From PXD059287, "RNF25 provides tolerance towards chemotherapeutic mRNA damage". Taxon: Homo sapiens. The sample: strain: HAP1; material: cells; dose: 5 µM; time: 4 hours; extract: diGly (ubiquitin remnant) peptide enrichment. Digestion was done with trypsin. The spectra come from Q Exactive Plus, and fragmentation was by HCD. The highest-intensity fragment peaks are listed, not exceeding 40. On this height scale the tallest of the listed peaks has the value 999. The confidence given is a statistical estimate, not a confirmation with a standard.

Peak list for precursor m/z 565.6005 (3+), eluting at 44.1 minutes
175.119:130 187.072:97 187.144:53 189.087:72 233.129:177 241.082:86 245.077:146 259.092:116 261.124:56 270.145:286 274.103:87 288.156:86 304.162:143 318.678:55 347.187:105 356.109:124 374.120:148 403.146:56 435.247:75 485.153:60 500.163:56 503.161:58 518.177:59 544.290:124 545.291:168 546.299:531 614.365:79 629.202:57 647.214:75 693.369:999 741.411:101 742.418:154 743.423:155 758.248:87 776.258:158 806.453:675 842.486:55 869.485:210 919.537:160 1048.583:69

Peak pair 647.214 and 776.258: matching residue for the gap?
Between the peaks lies a gap of 129.044, matching glutamate (E), for which the residue mass is 129.043.

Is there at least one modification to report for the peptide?
Yes. Mods: a diglycine remnant of ubiquitin on K11.

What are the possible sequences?
SGEEDEEILFK[GG]ER
Reliability: confident, 99%

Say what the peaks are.
y(4) 693.369
y(5) 806.453
y(3) 546.299
y(6) 919.537
b(7) 776.258
EED internal 374.120
ED internal 245.077
y(2) 304.162
y(1) 175.119
EED-H2O internal 356.109
EE internal 259.092
y(4)++ 347.187
GE internal 187.072
b(7)-H2O 758.248
b(3) 274.103
EE-H2O internal 241.082
b(6) 647.214
y(7) 1048.583
b(5) 518.177
EEDE internal 503.161
b(6)-H2O 629.202
b(4) 403.146
b(5)-H2O 500.163

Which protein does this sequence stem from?
E3 SUMO-protein ligase RanBP2 (RANBP2, P49792), residues 2925 to 2937.